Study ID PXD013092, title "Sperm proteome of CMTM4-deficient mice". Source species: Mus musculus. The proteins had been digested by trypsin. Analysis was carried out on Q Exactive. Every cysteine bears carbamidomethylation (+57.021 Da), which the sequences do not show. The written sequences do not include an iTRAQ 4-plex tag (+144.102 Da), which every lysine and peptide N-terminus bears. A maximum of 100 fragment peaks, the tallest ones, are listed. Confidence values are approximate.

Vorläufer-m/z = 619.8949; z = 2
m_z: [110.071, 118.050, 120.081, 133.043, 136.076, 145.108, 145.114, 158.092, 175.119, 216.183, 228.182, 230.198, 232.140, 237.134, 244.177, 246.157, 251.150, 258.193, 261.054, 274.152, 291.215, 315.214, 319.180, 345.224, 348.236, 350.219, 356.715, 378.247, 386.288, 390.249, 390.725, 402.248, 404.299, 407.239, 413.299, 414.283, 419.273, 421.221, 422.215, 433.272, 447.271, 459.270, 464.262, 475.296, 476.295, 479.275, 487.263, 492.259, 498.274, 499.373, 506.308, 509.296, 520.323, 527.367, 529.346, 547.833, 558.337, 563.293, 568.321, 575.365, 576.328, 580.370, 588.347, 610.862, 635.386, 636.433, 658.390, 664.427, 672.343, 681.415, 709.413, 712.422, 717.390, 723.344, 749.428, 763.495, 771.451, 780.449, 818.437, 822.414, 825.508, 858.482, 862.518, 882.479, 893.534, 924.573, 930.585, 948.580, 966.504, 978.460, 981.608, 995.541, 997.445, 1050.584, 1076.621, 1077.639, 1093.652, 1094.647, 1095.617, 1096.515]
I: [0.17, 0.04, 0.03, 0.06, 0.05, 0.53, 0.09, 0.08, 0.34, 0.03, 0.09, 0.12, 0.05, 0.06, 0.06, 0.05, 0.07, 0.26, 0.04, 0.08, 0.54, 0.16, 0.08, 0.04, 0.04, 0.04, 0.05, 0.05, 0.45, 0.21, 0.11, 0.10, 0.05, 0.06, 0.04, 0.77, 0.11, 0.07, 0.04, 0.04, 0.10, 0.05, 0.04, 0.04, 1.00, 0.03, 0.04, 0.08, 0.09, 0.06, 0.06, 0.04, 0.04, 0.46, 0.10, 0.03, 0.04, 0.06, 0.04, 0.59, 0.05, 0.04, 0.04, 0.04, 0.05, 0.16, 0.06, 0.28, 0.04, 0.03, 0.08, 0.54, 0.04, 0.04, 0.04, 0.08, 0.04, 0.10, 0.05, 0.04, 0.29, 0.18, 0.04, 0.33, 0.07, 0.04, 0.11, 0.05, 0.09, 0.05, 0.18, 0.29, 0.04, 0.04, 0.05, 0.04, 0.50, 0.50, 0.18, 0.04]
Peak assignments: 291.215 y1+ +K, 419.273 y2+ +Q, 476.295 y3+ +G, 575.365 y4+ +V, 712.422 y5+ +H, 356.715 y5++, 825.508 y6+ +L, 924.573 y7+ +V, 258.193 b1+ +L, 315.214 b2+ +G, 414.283 b3+ +V, 527.367 b4+ +L, 664.427 b5+ +H, 763.495 b6+ +V, 948.580 b8+ +GQ, 402.248 y2-NH3+, 459.270 y3-NH3+, 558.337 y4-NH3+, 230.198 a1+, 386.288 a3+, 499.373 a4+, 636.433 a5+, 237.134 internal HV, 251.150 internal LH, 350.219 internal VLH, 407.239 internal GVLH, 422.215 internal HVGQ, 110.071 imm(H), 145.108 cleaved tag
Best hit: LGVLHVGQK, 99%
Modified residues: only the fixed ones; Formula: C51[13C]6H99N15[15N]2O13; Monoisotopic mass: 1237.7750 Da; Cleavages seen: 8 of 8; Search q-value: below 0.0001; Source protein: Phosphatidylinositol-3-phosphatase SAC1 (Sacm1l, Q9EP69); Protein's organism: Mus musculus; Order not fixed by the main ion series: none